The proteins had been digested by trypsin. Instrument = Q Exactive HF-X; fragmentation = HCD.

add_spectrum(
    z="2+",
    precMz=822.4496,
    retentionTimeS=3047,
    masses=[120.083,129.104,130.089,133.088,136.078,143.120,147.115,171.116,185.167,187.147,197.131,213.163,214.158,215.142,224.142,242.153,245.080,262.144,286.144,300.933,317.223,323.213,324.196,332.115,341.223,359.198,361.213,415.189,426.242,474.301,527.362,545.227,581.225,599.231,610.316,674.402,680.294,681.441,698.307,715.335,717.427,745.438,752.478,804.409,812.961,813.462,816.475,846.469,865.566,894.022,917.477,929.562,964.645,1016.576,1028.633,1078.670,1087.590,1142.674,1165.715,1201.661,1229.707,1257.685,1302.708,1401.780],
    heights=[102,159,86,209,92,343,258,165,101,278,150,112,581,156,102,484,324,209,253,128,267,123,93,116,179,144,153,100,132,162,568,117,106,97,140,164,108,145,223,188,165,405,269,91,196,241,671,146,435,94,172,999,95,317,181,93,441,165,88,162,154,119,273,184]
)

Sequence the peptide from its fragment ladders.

In neutral form, the 2+ precursor at m/z 822.4496 has a mass of 1642.885 Da.

From the C-terminus, the y series, with water plus one proton (19.018) as its origin:
y1 147.115: +128.097 = K
y3 317.223: +170.108 = a gap consistent with A + V, or G + L/I
y5 527.362: +210.139 = a gap consistent with L/I + P
y6 674.402: +147.040 = M(+15.99)
y7 745.438: +71.036 = A
y8 816.475: +71.037 = A
y9 929.562: +113.087 = L/I
y10 1028.633: +99.071 = V
y11 1142.674: +114.041 = N
y12 1229.707: +87.033 = S
Last y ion to MH+: 414.18 = unidentified residues

The b ions, taken from the N-terminus, build up from a proton (1.007):
b2 171.116: +170.109 = a gap consistent with A + V, or G + L/I
b3 286.144: +115.028 = D
b4 415.189: +129.045 = E
b? 715.335: +300.146 = unidentified residues

Result: [gap 170.109]DESNVLAAM[Oxidation][gap 210.139][gap 170.108]K, incomplete where a mass is shown. Each L may be isoleucine.

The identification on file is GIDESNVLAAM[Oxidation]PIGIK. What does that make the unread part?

170.109 = GI (calculated 170.106)
210.139 = PI (calculated 210.137)
170.108 = GI (calculated 170.106)
Peptide mass: 1642.860 Da (calculated).

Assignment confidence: 0.99
Labelled peaks: 129.10 = y1-H2O | 130.09 = y1-NH3 | 143.12 = a2 | 147.12 = y1 | 171.12 = b2 | 286.14 = b3 | 317.22 = y3 | 332.12 = DES internal | 415.19 = b4 | 527.36 = y5 | 674.40 = y6 | 681.44 = y7-CH4SO | 698.31 = b7-NH3 | 715.34 = b7 | 745.44 = y7 | 752.48 = y8-CH4SO | 816.48 = y8 | 865.57 = y9-CH4SO | 929.56 = y9 | 1028.63 = y10 | 1078.67 = y11-CH4SO | 1142.67 = y11 | 1165.72 = y12-CH4SO | 1229.71 = y12
Likely also present: QIVTNAGLEGSVIVDK, 2+, precursor 821.97. Ions: 242.15 = b2 | 262.14 = y2 | 341.22 = b3 | 361.21 = y3 | 474.30 = y4 | 717.43 = y7 | 846.47 = y8 | 1016.58 = y10 | 1201.66 = y12 | 1302.71 = y13 | 1401.78 = y14